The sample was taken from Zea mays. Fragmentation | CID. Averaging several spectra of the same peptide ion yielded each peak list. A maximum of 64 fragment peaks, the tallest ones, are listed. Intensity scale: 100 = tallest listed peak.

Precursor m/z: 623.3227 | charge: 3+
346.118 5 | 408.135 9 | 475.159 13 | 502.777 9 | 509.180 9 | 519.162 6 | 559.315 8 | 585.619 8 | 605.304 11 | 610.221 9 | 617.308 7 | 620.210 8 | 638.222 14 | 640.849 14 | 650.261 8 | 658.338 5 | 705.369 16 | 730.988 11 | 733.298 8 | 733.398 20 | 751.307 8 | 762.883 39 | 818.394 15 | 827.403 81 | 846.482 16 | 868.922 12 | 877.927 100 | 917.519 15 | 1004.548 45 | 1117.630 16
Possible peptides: {"ITEDEYISAIKEEISK": "99%"}
Mods: none; Elemental formula: C82H134N18O31; Monoisotopic mass: 1866.9462 Da; Matched intensity: 87%; Cleavages seen: 11 of 15; Residues whose order the peaks leave open: E12-K16
Ion assignments:
346.118,int. TED
408.135,int. DEY
475.159,int. TEDE
502.777,y9^2
559.315,y10^2
585.619,y15^3
605.304,y5
617.308,precursor-H2O^3
640.849,y11^2
705.369,y12^2
733.298,b6-H2O
733.398,y6
751.307,b6
762.883,y13^2
818.394,y14-H2O^2
827.403,y14^2
846.482,y7
868.922,y15-H2O^2
877.927,y15^2
917.519,y8
1004.548,y9
1117.630,y10